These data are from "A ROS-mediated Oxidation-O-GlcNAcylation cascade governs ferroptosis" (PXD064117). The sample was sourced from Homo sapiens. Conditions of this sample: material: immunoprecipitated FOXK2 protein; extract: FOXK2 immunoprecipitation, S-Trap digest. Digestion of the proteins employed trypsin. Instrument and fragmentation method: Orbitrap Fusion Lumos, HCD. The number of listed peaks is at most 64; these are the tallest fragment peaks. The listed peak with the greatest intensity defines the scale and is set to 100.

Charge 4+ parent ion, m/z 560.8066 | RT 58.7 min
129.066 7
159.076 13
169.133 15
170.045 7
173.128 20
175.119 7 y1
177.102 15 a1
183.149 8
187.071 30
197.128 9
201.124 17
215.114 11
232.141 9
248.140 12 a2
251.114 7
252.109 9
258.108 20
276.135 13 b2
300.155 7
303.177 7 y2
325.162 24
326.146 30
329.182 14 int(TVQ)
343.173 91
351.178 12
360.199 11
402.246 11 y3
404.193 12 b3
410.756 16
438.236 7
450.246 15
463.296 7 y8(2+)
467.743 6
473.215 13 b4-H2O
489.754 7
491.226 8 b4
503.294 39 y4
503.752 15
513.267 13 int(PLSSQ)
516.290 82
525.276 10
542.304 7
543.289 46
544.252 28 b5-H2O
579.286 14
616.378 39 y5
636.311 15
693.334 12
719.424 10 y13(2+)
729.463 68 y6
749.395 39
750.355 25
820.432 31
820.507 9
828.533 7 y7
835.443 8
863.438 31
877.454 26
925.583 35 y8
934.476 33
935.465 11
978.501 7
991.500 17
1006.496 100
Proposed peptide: (cam)-FAQSAPGSPLSSQPVLITVQR
Reliability: 0.65
Alternative assignments: something else (confidence 0.35)
Precursor neutral mass: 2239.197 Da